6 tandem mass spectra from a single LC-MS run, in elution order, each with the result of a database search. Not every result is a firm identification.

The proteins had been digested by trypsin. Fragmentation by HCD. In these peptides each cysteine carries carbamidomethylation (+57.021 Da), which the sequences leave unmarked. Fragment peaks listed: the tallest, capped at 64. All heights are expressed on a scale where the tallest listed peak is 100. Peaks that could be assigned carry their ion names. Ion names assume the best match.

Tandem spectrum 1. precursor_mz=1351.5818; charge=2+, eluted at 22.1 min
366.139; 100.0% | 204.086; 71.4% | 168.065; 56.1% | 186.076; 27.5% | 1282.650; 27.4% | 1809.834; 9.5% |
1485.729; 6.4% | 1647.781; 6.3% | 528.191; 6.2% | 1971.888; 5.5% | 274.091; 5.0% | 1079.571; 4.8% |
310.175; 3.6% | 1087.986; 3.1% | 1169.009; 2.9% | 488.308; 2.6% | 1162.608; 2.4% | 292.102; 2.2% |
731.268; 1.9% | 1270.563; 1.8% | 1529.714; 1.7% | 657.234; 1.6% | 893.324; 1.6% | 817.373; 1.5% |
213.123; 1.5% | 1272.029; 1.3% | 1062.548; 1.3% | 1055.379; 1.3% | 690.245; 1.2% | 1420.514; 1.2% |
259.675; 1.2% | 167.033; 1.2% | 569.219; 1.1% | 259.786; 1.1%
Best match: unassigned

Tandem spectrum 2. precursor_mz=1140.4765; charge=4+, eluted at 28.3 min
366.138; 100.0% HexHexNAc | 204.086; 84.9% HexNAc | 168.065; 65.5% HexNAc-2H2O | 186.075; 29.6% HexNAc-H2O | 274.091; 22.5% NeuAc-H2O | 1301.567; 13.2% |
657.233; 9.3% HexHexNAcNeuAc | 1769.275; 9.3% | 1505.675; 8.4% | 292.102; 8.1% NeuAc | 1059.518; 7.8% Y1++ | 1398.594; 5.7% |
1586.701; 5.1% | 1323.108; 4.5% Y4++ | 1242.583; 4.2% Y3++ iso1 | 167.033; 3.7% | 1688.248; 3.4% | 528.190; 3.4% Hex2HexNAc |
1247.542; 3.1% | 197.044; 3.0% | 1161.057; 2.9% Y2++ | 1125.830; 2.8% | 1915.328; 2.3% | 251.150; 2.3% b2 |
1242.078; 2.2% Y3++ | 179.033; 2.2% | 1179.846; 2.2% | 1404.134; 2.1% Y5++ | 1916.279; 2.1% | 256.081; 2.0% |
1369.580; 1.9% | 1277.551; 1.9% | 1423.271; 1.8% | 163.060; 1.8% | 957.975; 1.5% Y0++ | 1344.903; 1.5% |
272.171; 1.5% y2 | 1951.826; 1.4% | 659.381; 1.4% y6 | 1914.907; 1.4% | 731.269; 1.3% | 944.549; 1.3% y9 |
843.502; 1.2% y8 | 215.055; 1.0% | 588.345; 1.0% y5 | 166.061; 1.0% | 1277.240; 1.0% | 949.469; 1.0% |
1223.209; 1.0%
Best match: IHMDCSN[Glycan:HexNAc6Hex7NeuAc1]LTALATSKPR - 0.90
Mods: an N-glycan of composition HexNAc6Hex7NeuAc1 on N7; Mass error: -2.1 ppm; Explained intensity: 80%; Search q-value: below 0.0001

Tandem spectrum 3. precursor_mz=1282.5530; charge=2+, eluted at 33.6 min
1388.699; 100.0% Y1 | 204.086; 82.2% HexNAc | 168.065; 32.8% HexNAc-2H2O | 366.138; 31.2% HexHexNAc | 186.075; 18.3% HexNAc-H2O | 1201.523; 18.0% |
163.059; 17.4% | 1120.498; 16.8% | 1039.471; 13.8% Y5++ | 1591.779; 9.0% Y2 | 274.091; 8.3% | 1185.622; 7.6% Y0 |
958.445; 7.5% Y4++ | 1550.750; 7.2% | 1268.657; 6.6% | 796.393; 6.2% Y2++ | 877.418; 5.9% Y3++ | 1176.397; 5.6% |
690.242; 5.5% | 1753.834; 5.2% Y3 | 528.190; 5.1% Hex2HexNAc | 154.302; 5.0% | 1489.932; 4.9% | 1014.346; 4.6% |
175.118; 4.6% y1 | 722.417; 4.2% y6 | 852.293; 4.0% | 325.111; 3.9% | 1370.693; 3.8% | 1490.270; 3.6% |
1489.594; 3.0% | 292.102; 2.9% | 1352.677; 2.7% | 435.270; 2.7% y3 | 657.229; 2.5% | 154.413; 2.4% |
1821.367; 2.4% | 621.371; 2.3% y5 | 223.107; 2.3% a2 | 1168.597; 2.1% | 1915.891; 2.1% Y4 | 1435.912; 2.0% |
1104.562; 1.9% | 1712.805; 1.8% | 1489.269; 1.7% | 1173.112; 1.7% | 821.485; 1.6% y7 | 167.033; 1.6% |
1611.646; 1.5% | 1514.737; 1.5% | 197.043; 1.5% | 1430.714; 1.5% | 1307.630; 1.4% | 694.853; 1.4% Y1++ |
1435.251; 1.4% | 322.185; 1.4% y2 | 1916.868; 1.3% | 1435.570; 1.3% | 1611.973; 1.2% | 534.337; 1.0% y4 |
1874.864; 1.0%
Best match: SYNVTSVLFR plus an N-glycan near 1378 Da; its composition is open - 0.90

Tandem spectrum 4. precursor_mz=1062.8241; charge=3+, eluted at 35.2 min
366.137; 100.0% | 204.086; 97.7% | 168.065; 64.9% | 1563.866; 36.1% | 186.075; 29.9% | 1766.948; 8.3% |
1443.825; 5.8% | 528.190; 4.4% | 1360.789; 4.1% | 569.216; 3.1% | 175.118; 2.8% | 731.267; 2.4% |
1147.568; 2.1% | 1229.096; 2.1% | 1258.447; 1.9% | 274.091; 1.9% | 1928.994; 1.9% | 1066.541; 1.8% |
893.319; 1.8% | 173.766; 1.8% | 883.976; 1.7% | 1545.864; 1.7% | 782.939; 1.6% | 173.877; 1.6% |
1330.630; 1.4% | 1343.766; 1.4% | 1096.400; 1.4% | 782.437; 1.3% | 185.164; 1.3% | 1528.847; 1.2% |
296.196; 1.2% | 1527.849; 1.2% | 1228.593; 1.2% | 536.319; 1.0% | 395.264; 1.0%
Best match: unknown

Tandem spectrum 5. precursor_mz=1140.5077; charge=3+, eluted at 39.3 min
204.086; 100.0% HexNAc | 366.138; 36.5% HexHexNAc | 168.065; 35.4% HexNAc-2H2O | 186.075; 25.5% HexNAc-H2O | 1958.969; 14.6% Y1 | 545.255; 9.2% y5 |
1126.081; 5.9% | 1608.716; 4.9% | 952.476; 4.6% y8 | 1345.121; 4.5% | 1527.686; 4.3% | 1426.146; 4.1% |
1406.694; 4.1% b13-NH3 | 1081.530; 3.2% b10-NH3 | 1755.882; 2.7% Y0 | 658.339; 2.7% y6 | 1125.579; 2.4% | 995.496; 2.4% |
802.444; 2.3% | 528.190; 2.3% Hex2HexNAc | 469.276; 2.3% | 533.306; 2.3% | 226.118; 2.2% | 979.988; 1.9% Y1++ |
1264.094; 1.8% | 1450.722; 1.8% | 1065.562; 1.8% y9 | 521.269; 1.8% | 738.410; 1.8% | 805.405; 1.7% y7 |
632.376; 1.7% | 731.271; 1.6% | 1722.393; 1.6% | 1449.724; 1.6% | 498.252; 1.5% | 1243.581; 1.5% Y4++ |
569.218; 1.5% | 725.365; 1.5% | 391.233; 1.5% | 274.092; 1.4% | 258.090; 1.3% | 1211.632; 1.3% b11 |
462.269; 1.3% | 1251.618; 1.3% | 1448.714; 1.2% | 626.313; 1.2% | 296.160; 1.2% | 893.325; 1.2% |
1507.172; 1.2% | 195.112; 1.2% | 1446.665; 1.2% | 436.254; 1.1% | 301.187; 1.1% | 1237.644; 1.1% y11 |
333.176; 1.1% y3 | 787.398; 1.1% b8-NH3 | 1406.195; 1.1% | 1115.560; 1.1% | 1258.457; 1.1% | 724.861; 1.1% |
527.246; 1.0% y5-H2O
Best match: YLGN[Glycan:HexNAc5Hex4]ATAIFFLPDEGK - 0.90
Mods: an N-glycan of composition HexNAc5Hex4 on N4; Mass error: +1.5 ppm; Explained intensity: 77%; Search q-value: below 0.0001

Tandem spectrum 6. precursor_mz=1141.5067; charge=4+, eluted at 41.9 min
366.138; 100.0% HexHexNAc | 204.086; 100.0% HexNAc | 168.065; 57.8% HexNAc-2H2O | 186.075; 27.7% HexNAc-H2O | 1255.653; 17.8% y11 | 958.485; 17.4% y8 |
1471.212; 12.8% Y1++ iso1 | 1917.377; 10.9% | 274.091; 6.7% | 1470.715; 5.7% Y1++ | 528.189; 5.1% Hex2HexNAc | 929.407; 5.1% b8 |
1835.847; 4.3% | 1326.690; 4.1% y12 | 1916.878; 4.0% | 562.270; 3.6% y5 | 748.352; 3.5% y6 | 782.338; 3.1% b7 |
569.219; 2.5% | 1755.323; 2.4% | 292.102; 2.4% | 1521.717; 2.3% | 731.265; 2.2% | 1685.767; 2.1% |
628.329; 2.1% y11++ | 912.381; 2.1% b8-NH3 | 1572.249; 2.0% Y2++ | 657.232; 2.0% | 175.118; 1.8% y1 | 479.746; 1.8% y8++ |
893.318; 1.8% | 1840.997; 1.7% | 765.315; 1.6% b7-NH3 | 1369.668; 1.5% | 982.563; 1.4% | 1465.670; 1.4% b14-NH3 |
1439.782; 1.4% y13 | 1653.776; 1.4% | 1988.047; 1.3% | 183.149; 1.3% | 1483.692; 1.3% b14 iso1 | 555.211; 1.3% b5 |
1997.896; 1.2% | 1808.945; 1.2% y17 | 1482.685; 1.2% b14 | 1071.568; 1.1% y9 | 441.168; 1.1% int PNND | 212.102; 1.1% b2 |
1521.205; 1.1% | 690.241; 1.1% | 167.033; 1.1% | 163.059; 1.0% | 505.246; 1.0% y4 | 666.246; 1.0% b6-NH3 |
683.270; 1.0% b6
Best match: NPNNDQVFPNGTLAPSIPIWGGSWR carrying about 1826 Da of N-glycan of unsettled composition - 0.90